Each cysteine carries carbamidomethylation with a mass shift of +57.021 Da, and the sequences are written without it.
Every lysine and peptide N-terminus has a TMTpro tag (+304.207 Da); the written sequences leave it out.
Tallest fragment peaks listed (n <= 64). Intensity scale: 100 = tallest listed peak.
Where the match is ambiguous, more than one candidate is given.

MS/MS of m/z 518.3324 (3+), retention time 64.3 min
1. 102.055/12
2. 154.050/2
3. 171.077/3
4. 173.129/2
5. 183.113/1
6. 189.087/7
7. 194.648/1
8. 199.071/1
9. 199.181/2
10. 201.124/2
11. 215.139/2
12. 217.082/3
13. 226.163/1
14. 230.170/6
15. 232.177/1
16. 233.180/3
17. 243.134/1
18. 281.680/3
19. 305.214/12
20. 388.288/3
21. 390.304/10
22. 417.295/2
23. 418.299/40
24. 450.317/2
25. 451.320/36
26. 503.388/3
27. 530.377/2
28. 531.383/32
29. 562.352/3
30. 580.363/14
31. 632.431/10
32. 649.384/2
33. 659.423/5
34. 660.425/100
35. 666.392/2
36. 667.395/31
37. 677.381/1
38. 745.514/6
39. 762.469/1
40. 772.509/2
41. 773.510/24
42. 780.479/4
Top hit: LIEILSEK
Match confidence: 99%
Formula: C59[13C]14H127N11[15N]4O20
Calculated mass: 1551.9733 Da
Bond coverage: 7 of 7
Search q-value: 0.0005
Species: Homo sapiens
Labelled peaks: 102.06: Imm-E; 173.13: LS-CO internal; 183.11: LS-H2O internal; 189.09: SE-CO internal; 199.07: SE-H2O internal; 201.12: LS internal; 215.14: IE-CO internal; 217.08: SE internal; 226.16: y1^2; 243.13: IE internal; 281.68: y2-H2O^2; 305.21: tag ion; 390.30: a1; 418.30: b1; 451.32: y1; 503.39: a2; 531.38: b2; 562.35: y2-H2O; 580.36: y2; 632.43: a3; 649.38: y3-H2O; 660.43: b3; 667.40: y3; 745.51: a4; 762.47: y4-H2O; 773.51: b4; 780.48: y4

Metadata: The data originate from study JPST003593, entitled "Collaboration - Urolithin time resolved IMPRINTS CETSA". Origin (species): Homo sapiens. Conditions of this sample: strain: HEK293; material: cells; fraction: 18. The proteins underwent trypsin digestion. Mass spectrometer: Q Exactive. Fragmentation method: HCD.